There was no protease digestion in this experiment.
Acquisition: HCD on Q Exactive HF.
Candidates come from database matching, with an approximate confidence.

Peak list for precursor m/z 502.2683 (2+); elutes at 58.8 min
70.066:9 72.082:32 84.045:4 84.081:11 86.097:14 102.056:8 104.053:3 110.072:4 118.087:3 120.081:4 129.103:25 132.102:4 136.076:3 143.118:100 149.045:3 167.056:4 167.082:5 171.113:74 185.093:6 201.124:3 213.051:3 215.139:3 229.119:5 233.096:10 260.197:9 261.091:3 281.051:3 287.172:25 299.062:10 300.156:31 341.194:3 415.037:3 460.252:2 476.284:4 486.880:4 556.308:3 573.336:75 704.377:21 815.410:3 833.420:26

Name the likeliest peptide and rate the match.
AVEMPSRTL (very strong, 99%)

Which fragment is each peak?
ion	m/z
immonium P	70.066
immonium V	72.082
immonium E-H2O	84.045
immonium L/I	86.097
immonium E	102.056
immonium M	104.053
y1	132.102
a2	143.118
internal PS-H2O	167.082
b2	171.113
internal PS	185.093
internal VE-CO	201.124
y2-H2O	215.139
internal VE	229.119
internal EM-CO	233.096
internal EM	261.091
y5²⁺	287.172
b3	300.156
internal PSR	341.194
y4	476.284
y5-NH3	556.308
y5	573.336
y6	704.377
y7-H2O	815.410
y7	833.420

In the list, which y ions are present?
y1, y4, y5, y6 and y7.